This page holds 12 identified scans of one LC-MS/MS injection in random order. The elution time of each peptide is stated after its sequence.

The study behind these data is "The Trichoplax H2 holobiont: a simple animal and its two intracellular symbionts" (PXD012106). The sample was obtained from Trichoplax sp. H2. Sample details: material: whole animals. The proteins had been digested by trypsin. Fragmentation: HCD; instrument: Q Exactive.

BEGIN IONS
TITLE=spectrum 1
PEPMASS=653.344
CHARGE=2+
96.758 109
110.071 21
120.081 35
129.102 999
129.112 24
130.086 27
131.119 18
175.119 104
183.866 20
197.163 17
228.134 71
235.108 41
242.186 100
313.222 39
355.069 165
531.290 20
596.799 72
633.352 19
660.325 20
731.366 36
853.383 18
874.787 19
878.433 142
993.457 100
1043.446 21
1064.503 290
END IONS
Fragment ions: 175.119 y1 +R, 531.290 y4 +LNE, 660.325 y5 +E, 731.366 y6 +A, 878.433 y7 +F, 993.457 y8 +D, 1064.503 y9 +A, 596.799 y10²⁺ +K, 242.186 b2 +IK, 313.222 b3 +A, 120.081 imm F, 129.112 imm R
Proposed peptide: IKADFAELNER
Reliability: high, 99%
Eluted at 122.3 min

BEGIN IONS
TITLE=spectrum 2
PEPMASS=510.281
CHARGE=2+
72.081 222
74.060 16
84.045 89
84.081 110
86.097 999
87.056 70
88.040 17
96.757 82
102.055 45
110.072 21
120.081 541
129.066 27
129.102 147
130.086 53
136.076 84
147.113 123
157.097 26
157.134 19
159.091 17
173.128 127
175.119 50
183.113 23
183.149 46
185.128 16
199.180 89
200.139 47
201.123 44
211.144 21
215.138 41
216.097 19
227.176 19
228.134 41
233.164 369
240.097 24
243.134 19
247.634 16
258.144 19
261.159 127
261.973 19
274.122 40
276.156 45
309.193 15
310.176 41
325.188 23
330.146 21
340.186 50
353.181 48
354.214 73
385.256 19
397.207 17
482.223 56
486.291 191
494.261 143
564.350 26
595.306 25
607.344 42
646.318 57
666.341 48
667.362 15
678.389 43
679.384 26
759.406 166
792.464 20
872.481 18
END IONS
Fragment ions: 147.113 y1 +K, 276.156 y2 +E, 486.291 y4 +PI, 646.318 y5 +C(+57.02), 759.406 y6 +L, 872.481 y7 +L, 261.159 b2 +FL, 129.102 y1-H2O, 130.086 y1-NH3, 258.144 y2-H2O, 233.164 a2, 183.149 PI-CO internal, 199.180 LL-CO internal, 211.144 PI internal, 215.138 IE-CO internal, 227.176 LL internal, 243.134 IE internal, 274.122 LC(+57.02) internal, 340.186 PIE internal, 84.045 imm E-H2O, 84.081 imm K-NH3, 86.097 imm L/I, 102.055 imm E, 120.081 imm F
Proposed peptide: FLLC(+57.02)PIEK
Reliability: high, 99%
Probable second peptide in the scan: KGPAPLNLEIPSYK, 3+, precursor 509.62. Ions: 310.176 y2, 354.214 b4, 397.207 y3, 494.261 y4, 564.350 b6, 607.344 y5, 678.389 b7
Eluted at 193.6 min

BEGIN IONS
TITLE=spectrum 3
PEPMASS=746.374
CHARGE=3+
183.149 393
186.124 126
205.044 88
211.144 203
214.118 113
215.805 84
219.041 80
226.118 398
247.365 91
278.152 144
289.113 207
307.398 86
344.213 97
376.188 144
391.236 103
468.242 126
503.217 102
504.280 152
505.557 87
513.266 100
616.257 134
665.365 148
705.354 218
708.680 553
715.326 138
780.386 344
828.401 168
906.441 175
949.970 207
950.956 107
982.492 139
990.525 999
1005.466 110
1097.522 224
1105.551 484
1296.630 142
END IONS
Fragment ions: 278.152 y2 +MK, 391.236 y3 +L, 982.492 y8, 1097.522 y9 +D, 1296.630 y11 +AQ, 705.354 y12²⁺ +I, 906.441 y16²⁺, 949.970 y17²⁺ +S, 708.680 y19³⁺ +PQ, 211.144 b2 +LP, 513.266 b5 +QSS, 828.401 b8 +SEV, 1005.466 y18-NH3²⁺, 183.149 a2, 504.280 DKFL internal, 616.257 PQSSSE internal
Proposed peptide: LPQSSSEVIAQDNSDKFLMK
Reliability: high, 99%
Eluted at 184.7 min

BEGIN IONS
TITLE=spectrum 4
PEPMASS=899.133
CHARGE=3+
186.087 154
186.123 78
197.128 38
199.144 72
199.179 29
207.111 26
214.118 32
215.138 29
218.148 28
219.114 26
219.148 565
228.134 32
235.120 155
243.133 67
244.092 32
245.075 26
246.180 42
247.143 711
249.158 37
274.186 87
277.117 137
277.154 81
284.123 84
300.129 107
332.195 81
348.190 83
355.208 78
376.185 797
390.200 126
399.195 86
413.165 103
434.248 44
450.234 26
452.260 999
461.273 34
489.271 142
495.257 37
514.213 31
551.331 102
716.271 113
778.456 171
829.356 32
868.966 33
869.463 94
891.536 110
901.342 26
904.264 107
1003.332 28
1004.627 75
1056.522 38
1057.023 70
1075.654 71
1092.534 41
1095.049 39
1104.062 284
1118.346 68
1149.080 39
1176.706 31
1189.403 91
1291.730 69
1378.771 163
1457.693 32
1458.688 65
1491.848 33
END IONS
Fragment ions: 218.148 y2 +AK, 355.208 y3 +H, 452.260 y4 +P, 551.331 y5 +V, 778.456 y7 +NL, 891.536 y8 +L, 1004.627 y9 +L, 1075.654 y10 +A, 1176.706 y11 +T, 1291.730 y12 +D, 1378.771 y13 +S, 1491.848 y14 +I, 1104.062 y21²⁺, 247.143 b2 +VF, 376.185 b3 +E, 489.271 b4 +L, 434.248 y4-H2O, 1095.049 y21-H2O²⁺, 219.148 a2, 348.190 a3, 461.273 a4, 197.128 VP internal, 215.138 EL-CO internal, 228.134 LN internal, 235.120 PH internal, 243.133 EL internal, 245.075 DE internal, 277.117 FE internal, 284.123 PAD internal, 390.200 FEL internal, 413.165 PADE internal, 514.213 PADET internal
Proposed peptide: VFELPADETSDISDTALLNLVPHAK
Reliability: high, 99%
Eluted at 393.2 min

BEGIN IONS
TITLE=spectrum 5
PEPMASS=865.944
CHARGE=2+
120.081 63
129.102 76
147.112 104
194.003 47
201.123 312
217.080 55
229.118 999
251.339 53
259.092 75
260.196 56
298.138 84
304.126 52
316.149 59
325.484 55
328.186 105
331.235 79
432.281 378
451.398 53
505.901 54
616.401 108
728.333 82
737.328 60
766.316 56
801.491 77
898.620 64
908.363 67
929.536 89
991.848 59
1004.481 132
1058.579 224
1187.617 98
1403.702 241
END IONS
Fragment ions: 147.112 y1 +K, 260.196 y2 +L, 331.235 y3 +A, 432.281 y4 +T, 616.401 y6 +AI, 801.491 y8 +NA, 929.536 y9 +Q, 1058.579 y10 +E, 1187.617 y11 +E, 1403.702 y13 +SE, 229.118 b2 +VE, 328.186 b3 +V, 129.102 y1-H2O, 201.123 a2, 217.080 SE internal, 259.092 EE internal, 298.138 EVS-H2O internal, 316.149 EVS internal
Proposed peptide: VEVSEEEQNAAITALK
Reliability: high, 99%
Eluted at 176.6 min

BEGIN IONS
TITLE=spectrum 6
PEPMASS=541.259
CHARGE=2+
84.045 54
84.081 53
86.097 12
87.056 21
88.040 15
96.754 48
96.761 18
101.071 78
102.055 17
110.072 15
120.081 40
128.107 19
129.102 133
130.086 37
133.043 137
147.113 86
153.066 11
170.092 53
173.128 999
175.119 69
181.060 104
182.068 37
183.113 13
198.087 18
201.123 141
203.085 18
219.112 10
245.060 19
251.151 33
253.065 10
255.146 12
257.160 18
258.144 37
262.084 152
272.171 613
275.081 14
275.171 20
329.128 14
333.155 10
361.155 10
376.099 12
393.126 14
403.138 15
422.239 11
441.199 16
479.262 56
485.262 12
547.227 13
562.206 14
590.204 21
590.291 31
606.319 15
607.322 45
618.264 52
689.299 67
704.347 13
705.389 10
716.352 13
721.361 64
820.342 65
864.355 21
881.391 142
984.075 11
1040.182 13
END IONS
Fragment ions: 147.113 y1 +K, 275.171 y2 +Q, 422.239 y3 +F, 479.262 y4 +G, 607.322 y5 +Q, 721.361 y6 +N, 881.391 y7 +C(+57.02), 441.199 y7²⁺, 201.123 b2 +TV, 361.155 b3 +C(+57.02), 129.102 y1-H2O, 130.086 y1-NH3, 257.160 y2-H2O, 258.144 y2-NH3, 590.291 y5-NH3, 864.355 y7-NH3, 183.113 b2-H2O, 173.128 a2, 333.155 a3, 275.081 C(+57.02)N internal, 403.138 C(+57.02)NQ internal, 84.045 imm Q-NH3, 84.081 imm K-NH3, 87.056 imm N, 101.071 imm Q, 120.081 imm F, 133.043 imm C(cam)
Proposed peptide: TVC(+57.02)NQGFQK
Reliability: high, 99%
Probable second peptide in the scan: NM(+15.99)MAAC(+57.02)DPR, 2+, precursor 541.21. Ions: 175.119 y1, 262.084 b2, 272.171 y2, 393.126 b3, 547.227 y4, 618.264 y5, 689.299 y6, 820.342 y7
Eluted at 45.7 min

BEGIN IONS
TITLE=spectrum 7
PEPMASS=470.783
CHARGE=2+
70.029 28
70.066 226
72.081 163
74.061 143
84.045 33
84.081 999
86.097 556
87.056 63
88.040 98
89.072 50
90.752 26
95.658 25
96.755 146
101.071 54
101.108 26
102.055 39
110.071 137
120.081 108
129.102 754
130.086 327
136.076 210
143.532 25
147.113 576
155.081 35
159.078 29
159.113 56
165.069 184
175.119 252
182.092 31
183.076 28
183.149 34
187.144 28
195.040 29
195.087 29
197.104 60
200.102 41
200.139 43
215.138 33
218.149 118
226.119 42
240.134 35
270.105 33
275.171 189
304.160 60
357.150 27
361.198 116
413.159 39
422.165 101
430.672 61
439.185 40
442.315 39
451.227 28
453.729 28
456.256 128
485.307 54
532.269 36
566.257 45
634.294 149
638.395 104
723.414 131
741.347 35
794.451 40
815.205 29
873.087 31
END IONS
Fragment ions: 147.113 y1 +K, 218.149 y2 +A, 275.171 y3 +G, 485.307 y5 +PI, 456.256 b4, 723.414 b7 +PIG, 794.451 b8 +A, 129.102 y1-H2O, 130.086 y1-NH3, 200.139 y2-H2O, 197.104 b2-NH3, 70.066 imm P, 84.045 imm E-H2O, 84.081 imm K-NH3, 86.097 imm L/I, 101.108 imm K, 102.055 imm E
Proposed peptide: GRLEPIGAK
Reliability: fairly high, 95%
Eluted at 52.0 min

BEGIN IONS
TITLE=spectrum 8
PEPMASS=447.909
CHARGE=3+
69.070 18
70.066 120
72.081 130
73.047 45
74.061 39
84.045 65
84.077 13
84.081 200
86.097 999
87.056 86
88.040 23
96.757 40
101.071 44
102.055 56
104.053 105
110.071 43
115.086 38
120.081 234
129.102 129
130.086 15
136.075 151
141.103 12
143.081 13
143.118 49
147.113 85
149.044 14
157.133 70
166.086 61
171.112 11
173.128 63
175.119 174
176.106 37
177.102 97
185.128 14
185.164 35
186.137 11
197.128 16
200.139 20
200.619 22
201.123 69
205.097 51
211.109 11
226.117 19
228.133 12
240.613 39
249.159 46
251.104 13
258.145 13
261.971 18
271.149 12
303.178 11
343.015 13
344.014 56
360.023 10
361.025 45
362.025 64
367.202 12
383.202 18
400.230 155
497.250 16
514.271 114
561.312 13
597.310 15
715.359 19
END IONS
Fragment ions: 175.119 y1 +R, 303.178 y2 +Q, 400.230 y3 +P, 200.619 y3²⁺, 514.271 y4 +N, 166.086 b3²⁺ +KSD, 715.359 b7, 383.202 y3-NH3, 497.250 y4-NH3, 115.086 AA-CO internal, 143.081 AA internal, 157.133 LA-CO internal, 185.128 LA internal, 200.139 IN-CO internal, 226.117 PQ internal, 228.133 IN internal, 70.066 imm P, 84.045 imm E-H2O, 84.081 imm K-NH3, 86.097 imm L/I, 87.056 imm N, 88.040 imm D, 101.071 imm Q, 102.055 imm E
Proposed peptide: KSDELAAINPQR
Reliability: high, 98%
Eluted at 81.4 min

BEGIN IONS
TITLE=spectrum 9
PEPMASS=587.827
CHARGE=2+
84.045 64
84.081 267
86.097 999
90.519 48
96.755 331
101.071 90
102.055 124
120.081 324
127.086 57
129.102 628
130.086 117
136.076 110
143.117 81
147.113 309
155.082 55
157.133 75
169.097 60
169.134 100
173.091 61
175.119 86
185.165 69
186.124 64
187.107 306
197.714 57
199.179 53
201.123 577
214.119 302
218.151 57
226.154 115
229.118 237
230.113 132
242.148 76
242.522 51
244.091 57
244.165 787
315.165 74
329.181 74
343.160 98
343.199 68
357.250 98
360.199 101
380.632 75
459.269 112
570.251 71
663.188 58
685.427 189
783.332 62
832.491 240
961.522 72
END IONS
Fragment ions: 147.113 y1 +K, 244.165 y2 +P, 357.250 y3 +I, 685.427 y6 +VTQ, 832.491 y7 +F, 214.119 b3 +GGV, 343.160 b4 +E, 129.102 y1-H2O, 130.086 y1-NH3, 226.154 y2-H2O, 186.124 a3, 315.165 a4, 201.123 VT internal, 229.118 VE internal, 230.113 TQ internal, 242.148 QI internal, 329.181 VTQ internal, 343.199 TQI internal, 84.045 imm E-H2O, 84.081 imm K-NH3, 86.097 imm L/I, 101.071 imm Q, 102.055 imm E, 120.081 imm F
Proposed peptide: GGVEFVTQIPK
Reliability: high, 99%
Eluted at 189.1 min

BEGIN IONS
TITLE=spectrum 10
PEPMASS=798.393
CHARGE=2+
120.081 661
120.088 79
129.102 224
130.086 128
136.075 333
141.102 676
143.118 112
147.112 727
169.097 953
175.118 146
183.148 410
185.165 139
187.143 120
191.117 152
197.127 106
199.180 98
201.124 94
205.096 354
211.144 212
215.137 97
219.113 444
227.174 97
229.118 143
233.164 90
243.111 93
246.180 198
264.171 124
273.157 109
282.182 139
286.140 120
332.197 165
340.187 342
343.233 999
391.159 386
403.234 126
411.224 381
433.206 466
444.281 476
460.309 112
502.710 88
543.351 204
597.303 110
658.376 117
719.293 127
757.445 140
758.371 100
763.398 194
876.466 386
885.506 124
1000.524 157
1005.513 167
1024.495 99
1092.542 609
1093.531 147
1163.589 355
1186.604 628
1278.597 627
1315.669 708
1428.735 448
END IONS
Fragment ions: 147.112 y1 +K, 246.180 y2 +V, 460.309 y4 +TI, 876.466 y8, 1005.513 y9 +E, 1092.542 y10 +S, 1163.589 y11 +A, 1278.597 y12 +D, 205.096 b2 +FG, 433.206 b4 +ID, 129.102 y1-H2O, 130.086 y1-NH3, 286.140 GID internal, 120.081 imm F
Proposed peptide: FGIDASESDVDTIVK
Reliability: high, 99%
Probable second peptide in the scan: APIEWDQVDVTPVK, 2+, precursor 798.92. Ions: 169.097 b2, 282.182 b3, 343.233 y3, 411.224 b4, 444.281 y4, 543.351 y5, 597.303 b5, 658.376 y6, 757.445 y7, 885.506 y8, 1000.524 y9, 1186.604 y10, 1428.735 y12
Eluted at 237.2 min

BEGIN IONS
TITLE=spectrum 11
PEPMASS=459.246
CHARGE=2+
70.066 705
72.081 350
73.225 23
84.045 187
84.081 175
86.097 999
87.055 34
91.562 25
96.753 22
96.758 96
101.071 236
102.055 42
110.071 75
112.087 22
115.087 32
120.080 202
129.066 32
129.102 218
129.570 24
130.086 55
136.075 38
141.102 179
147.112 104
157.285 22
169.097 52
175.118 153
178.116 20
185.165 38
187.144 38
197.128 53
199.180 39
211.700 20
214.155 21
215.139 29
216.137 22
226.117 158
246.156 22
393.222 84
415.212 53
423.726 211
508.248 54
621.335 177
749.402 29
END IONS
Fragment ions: 175.118 y1 +R, 246.156 y2 +A, 393.222 y3 +F, 508.248 y4 +D, 621.335 y5 +I, 423.726 y7²⁺ +PQ, 169.097 b2 +AP, 415.212 y7-NH3²⁺, 141.102 a2, 226.117 PQ internal, 70.066 imm P, 84.045 imm Q-NH3, 86.097 imm L/I, 101.071 imm Q, 112.087 imm R-NH3, 120.080 imm F
Proposed peptide: APQIDFAR
Reliability: high, 99%
Eluted at 118.7 min

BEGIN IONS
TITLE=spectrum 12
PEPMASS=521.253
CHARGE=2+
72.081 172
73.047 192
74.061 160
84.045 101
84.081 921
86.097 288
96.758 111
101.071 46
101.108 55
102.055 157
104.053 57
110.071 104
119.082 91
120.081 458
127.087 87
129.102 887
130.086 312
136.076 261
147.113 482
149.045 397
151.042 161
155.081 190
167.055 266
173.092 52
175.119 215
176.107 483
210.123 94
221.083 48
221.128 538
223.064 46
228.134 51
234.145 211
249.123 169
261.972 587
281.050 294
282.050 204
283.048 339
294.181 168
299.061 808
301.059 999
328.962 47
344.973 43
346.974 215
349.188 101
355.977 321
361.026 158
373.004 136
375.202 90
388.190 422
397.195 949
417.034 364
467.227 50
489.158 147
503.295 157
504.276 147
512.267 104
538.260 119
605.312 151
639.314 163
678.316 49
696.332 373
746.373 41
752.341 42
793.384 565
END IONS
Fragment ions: 175.119 y1 +R, 467.227 y3 +YE, 538.260 y4 +A, 639.314 y5 +T, 696.332 y6 +G, 793.384 y7 +P, 397.195 y7²⁺, 249.123 b2 +FT, 678.316 y6-H2O, 388.190 y7-H2O²⁺, 221.128 a2, 74.061 imm T, 84.045 imm E-H2O, 102.055 imm E, 120.081 imm F, 136.076 imm Y
Proposed peptide: FTPGTAYER
Reliability: high, 99%
Eluted at 77.6 min